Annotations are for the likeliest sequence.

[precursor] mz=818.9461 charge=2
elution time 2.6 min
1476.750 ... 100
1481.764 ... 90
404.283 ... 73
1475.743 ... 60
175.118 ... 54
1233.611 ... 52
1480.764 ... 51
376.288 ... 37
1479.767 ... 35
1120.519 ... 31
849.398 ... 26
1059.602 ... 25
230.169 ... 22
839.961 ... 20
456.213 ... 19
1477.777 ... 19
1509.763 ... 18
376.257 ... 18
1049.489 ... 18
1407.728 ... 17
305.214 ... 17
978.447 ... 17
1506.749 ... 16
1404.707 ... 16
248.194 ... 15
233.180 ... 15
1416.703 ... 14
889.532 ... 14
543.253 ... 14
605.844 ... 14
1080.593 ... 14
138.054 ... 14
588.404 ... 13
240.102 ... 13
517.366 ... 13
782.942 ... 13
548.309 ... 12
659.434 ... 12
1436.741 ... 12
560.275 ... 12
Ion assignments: 404.283 b1+, 175.118 y1+, 1233.611 y11+, 376.288 a1+, 1120.519 y10+, 849.398 y7+, 1059.602 b8-H2O+, 1049.489 y9+, 305.214 tag ion, 978.447 y8+, 889.532 b6+, 543.253 y4-NH3+, 588.404 b3+, 517.366 b2+, 659.434 b4+, 560.275 y4+
Ranking: {"(tmtpro)-VLAAETTSQQER": "high, 99%"}
Mods: a TMTpro tag on the N-terminus | Calculated mass: 1635.8753 Da | Explained intensity: 40% | Backbone bonds with an ion: 8 of 11 | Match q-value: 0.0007 | From protein: Paralemmin-1 (PALM, O75781) | Protein's organism: Homo sapiens | Peptide ends: one end was not made by the enzyme

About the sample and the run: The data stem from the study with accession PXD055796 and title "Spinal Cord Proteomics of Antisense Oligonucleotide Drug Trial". The sample originates from Homo sapiens. Sample details: run type: fraction series; material: spinal cord tissue; extract: high-pH reversed-phase peptide fraction; fraction: 62. The digesting enzyme was trypsin. For these measurements the instrument was Orbitrap Astral and fragmentation was done by HCD.